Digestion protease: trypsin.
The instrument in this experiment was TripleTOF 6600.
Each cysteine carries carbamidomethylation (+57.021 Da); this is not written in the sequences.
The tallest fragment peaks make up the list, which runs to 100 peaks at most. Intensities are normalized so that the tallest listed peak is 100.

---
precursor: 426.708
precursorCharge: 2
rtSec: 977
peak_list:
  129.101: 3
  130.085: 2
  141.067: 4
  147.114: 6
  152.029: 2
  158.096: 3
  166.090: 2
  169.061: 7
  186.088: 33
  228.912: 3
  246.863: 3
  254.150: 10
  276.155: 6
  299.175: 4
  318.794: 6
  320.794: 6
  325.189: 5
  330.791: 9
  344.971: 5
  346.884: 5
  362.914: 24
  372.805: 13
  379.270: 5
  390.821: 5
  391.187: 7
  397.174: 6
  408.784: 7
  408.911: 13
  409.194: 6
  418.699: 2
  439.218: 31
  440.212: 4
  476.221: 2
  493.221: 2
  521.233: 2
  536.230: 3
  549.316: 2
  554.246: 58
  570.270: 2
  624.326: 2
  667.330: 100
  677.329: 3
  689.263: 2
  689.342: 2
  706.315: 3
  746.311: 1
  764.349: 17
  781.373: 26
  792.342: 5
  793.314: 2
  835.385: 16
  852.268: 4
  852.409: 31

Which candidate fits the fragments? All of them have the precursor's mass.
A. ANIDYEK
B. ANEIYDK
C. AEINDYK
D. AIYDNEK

Candidate A, ANIDYEK. Matched b and y ions: 10 for A, 6 for B, 4 for C and 5 for D.

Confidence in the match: 99%
What each peak is: y(1) 147.114 | y(2) 276.155 | y(3) 439.218 | y(4) 554.246 | y(5) 667.330 | y(6) 781.373 | y(6)(2+) 391.187 | b(2) 186.088 | b(3) 299.175 | b(6) 706.315 | y(1)-H2O 129.101 | y(1)-NH3 130.085 | y(4)-H2O 536.230 | y(6)-NH3 764.349 | b(2)-NH3 169.061 | b(4)-NH3 397.174 | p 852.409